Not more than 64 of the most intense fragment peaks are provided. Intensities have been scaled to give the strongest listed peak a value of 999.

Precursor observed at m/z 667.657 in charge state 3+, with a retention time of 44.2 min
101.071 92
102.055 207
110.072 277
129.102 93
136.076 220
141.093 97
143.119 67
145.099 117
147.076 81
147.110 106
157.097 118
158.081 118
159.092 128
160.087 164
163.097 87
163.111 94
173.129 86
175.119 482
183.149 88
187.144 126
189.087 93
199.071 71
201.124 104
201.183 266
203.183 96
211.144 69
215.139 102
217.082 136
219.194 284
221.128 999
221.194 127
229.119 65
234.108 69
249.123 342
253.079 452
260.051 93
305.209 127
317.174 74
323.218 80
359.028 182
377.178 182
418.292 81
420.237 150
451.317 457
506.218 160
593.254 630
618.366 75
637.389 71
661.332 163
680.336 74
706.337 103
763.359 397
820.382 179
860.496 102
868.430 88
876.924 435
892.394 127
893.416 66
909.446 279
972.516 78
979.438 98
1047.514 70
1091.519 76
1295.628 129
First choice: TFIFREDLSEGLSESDR (99%)
PTMs: none
Molecular formula: C86H133N23O32
Bonds covered: 11 of 16
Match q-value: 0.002
Protein match: Putative lysosome membrane protein 2-like (C7M84_020430, A0A423SC15)
Position in protein: 115-131
Protein's organism: Penaeus vannamei
Neutral mass: 1999.949 Da
Interpreted peaks:
221.128  a2
593.254  y5
175.119  y1
876.924  y15^2+
763.359  y7
249.123  b2
909.446  b7
102.055  E immonium
377.178  y3
820.382  y14^2+
506.218  y4
217.082  int SE
1295.628  b11
892.394  y8
201.124  int LS
706.337  y6
979.438  y9
189.087  int SE-CO
173.129  int LS-CO
199.071  int SE-H2O
229.119  int DL

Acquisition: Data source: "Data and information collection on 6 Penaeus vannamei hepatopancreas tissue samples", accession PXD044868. The sample is from Penaeus vannamei. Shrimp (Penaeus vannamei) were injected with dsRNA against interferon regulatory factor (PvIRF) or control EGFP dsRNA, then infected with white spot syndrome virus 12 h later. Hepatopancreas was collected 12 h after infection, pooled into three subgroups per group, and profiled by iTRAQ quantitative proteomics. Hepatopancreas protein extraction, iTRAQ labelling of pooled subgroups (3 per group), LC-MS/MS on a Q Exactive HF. Protein cleavage by trypsin. Recorded on Q Exactive HF.